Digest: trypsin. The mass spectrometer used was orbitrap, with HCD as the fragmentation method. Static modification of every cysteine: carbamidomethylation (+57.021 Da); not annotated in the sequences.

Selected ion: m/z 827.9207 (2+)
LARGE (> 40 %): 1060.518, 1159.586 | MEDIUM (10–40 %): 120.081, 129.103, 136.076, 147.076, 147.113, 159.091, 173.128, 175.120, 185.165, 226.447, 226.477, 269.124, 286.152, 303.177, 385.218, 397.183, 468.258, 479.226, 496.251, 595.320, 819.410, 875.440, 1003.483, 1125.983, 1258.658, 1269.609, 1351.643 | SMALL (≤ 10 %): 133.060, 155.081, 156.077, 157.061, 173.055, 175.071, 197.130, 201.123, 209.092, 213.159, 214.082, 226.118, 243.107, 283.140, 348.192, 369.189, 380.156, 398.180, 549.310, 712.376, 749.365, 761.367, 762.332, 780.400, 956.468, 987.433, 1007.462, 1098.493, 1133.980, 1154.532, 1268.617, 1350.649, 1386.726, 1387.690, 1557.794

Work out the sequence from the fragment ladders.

Precursor neutral mass is 1653.827 Da (m/z 827.9207, charge state 2+).

y series read C-terminus first; origin at water plus a proton (19.018):
y1 175.120: +156.102 = R
y ion 549.310: +374.190 = a gap that this step does not resolve
y ion 712.376: +163.066 = Y
y ion 875.440: +163.064 = Y
y ion 1060.518: +185.078 = a gap, perhaps A + N, or G + Q
y ion 1159.586: +99.068 = V
y ion 1258.658: +99.072 = V
y ion 1386.726: +128.068 = Q
y ion 1557.794: +171.068 = a gap, perhaps G + N
What is left from the last y ion to MH+: 97.04 = P

b-ion ladder, read starting at the N-terminus, from a single proton (1.007):
b2 155.081: +154.074 = a gap, perhaps G + P
b3 269.124: +114.043 = N
b4 397.183: +128.059 = Q
b5 496.251: +99.068 = V
b6 595.320: +99.069 = V
b8 780.400: +185.080 = a gap, perhaps A + N, or G + Q

From b 155.081, y 1557.794 and the neutral mass: 57.03 = G

The steps fix PGNQVV[gap 185.080]YY[gap 374.190]R, where a mass stands for residues that they leave open.

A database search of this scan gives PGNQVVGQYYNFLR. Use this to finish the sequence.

185.080 = GQ (calculated 185.080)
374.190 = NFL (calculated 374.195)
Total: 1653.826 Da calculated, 1653.827 Da from the precursor.

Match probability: 99%
Identified fragments:
175.120: y1 +R
549.310: y4 +NFL
712.376: y5 +Y
875.440: y6 +Y
1060.518: y8 +GQ
1159.586: y9 +V
1258.658: y10 +V
1386.726: y11 +Q
1557.794: y13 +GN
155.081: b2 +PG
269.124: b3 +N
397.183: b4 +Q
496.251: b5 +V
595.320: b6 +V
780.400: b8 +GQ
380.156: b4-NH3
479.226: b5-NH3
369.189: a4
468.258: a5
819.410: precursor-NH3 2+
243.107: NQ internal
120.081: imm F
136.076: imm Y